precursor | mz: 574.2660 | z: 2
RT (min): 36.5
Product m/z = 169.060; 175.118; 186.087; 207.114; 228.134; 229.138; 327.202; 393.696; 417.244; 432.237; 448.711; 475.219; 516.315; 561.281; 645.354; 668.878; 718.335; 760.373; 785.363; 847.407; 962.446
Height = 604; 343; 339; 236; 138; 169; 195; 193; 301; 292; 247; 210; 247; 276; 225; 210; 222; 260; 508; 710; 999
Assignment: GQDSDEVIER (near certain)
Modifications: none | Monoisotopic mass: 1146.5153 Da | Share of listed intensity explained: 58% | Bond coverage: 7 of 9 | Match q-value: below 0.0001 | Protein match: Guanylate kinase (gmk, Q9HTM2) | Position in protein: 136-145 | Taxon: Pseudomonas aeruginosa | Order not fixed by the main ion series: G1-Q2, I8-E9
Peak identities: y8 = 962.446, y7 = 847.407, b2-17 = 169.060, y1 = 175.118, b2 = 186.087, y3 = 417.244, y6 = 760.373, y4 = 516.315, y5 = 645.354

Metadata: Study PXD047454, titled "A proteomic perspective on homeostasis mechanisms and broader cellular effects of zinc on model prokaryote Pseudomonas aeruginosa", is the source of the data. The sample material stems from Pseudomonas aeruginosa PAO1. Sample details: material: cells; medium: M9 minimal medium; time: 16 h (mid-log phase). Protease for the digest: trypsin. Source instrument: Q Exactive.